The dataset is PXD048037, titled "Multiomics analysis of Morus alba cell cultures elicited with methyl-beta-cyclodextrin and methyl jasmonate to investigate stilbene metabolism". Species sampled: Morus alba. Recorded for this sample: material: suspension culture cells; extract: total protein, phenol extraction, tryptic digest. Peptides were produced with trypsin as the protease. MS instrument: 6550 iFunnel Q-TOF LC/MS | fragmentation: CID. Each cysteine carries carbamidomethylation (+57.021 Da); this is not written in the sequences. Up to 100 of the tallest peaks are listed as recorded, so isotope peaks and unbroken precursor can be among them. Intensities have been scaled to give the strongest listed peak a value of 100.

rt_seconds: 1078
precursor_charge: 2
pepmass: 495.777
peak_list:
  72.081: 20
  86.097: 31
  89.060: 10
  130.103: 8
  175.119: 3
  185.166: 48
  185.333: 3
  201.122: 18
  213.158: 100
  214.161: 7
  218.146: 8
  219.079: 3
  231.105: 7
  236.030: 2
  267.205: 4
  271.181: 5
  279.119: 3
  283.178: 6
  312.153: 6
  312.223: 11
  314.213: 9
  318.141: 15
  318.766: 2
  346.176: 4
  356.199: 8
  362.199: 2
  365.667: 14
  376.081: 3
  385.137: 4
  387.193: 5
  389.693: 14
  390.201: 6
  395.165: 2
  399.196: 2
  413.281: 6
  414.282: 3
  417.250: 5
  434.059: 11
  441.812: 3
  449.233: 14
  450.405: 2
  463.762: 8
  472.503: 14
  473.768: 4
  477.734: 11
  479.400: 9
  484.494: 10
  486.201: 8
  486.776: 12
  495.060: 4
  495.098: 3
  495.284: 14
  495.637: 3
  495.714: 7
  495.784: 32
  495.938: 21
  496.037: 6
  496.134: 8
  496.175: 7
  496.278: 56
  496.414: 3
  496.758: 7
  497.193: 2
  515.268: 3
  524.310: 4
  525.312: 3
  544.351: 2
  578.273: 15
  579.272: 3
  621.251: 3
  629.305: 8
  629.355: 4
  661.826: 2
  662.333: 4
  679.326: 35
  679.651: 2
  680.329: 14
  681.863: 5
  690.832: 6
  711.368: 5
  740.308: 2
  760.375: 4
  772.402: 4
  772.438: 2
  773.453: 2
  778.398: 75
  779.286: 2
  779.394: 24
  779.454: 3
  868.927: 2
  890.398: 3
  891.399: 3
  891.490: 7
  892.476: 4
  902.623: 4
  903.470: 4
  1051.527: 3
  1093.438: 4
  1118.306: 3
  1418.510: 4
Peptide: VLVTCSRR (confidence 80%)
Neutral mass: 989.539 Da
Peak labels:
y_1 +R	175.119
y_4 +CSR	578.273
y_5 +T	679.326
y_6 +V	778.398
y_7 +L	891.490
b_2 +VL	213.158
b_3 +V	312.223
b_4 +T	413.281
y_6-H2O	760.375
a_2	185.166
prec-H2O++	486.776
internal-VT	201.122
Imm-V	72.081
Imm-L/I	86.097
b_2 isotope	214.161
b_4 isotope	414.282
y_4 isotope	579.272
y_5 isotope	680.329